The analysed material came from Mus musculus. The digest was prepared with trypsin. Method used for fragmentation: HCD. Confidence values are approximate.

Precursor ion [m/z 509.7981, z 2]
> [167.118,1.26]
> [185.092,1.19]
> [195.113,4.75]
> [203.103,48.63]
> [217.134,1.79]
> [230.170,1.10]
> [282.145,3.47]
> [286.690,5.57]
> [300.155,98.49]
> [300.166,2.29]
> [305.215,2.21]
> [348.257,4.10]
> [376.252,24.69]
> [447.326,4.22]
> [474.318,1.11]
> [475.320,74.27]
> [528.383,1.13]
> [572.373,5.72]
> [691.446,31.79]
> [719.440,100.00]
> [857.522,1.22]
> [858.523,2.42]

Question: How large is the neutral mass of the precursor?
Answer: A neutral mass of 1017.582 Da follows from (m/z − 1.00728) × 2.

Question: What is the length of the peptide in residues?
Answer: 7 amino acid residues.

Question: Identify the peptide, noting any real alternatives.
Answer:
#1 (tmtpro)-AVPFPPS (98%)

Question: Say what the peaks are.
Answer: y2 = 203.103; y3 = 300.155; b1 = 376.252; b2 = 475.320; b3 = 572.373; b4 = 719.440; y2-H2O = 185.092; y3-H2O = 282.145; a1 = 348.257; a2 = 447.326; a4 = 691.446; internal PP-CO = 167.118; internal PP = 195.113; tag ion = 305.215

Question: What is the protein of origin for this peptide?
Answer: Protein phosphatase 3 catalytic subunit alpha (Ppp3ca, P63328), residues 20 to 26.

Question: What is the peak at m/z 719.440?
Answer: It is b4 at m/z 719.440: the first 4 residues (AVPF), charge 1+.

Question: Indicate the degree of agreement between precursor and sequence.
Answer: That is an error of -0.3 ppm, since the calculated m/z is 509.7983.

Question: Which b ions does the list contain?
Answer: b1, b2, b3 and b4.